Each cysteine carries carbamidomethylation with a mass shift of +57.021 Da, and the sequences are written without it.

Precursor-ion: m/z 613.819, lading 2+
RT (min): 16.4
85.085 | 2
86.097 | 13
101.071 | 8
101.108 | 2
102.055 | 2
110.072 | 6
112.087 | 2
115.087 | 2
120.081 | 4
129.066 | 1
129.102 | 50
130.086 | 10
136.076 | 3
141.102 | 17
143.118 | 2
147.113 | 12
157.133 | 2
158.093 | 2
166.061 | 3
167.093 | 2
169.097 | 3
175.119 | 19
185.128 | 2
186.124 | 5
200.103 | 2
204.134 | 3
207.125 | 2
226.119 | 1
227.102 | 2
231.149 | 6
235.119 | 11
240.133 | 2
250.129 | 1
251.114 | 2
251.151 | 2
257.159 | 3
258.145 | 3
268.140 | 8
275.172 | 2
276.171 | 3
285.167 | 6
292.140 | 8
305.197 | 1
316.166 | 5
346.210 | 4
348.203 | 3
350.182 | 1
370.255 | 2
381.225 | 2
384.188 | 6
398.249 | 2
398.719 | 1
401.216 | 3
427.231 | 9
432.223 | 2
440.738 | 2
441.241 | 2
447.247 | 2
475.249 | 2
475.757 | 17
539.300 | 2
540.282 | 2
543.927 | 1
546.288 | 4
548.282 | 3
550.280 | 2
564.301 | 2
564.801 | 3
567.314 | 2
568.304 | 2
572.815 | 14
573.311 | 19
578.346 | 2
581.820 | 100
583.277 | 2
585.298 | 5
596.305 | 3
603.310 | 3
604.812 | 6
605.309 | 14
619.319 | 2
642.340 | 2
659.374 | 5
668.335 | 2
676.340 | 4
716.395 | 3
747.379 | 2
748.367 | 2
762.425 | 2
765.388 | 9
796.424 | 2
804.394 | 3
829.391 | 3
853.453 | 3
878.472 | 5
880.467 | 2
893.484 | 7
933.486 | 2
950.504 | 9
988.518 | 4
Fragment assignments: 86.097 [imm. L/I], 101.071 [a1], 102.055 [imm. E], 112.087 [imm. R-NH3], 158.093 [y1-NH3], 175.119 [y1], 268.140 [b2-NH3], 285.167 [b2], 370.255 [a3], 381.225 [b3-NH3], 384.188 [y3-NH3], 398.249 [b3], 401.216 [y3], 581.820 [p-CH4SO 2+], 585.298 [y5], 604.812 [p-H2O 2+], 605.309 [p-NH3 2+], 642.340 [b5], 668.335 [y6-CH4SO], 762.425 [b7-CH4SO], 765.388 [y7-CH4SO], 829.391 [y7], 878.472 [y8-CH4SO], 988.518 [b9-CH4SO]
Best hit: QRLPM(+15.99)PSPER
Assignment confidence: very strong
Elemental formula: C51H87N17O16S | Monoisotopic mass: 1225.6237 Da | Explained intensity: 40% | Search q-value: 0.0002 | Protein: Large ribosomal subunit protein uL29m (MRPL47, Q9HD33) | Residues: 122-131

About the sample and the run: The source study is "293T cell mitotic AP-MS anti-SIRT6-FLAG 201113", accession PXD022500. Organism(s): Homo sapiens. Sample details: strain: HEK293T; material: cells; treatment: paclitaxel (mitotic arrest); time: mitosis; medium: DMEM with 10% fetal bovine serum; extract: anti-FLAG immunoprecipitation, in-gel digest. The digest was prepared with trypsin. Peptides were fragmented with HCD and the spectra were recorded on Q Exactive HF.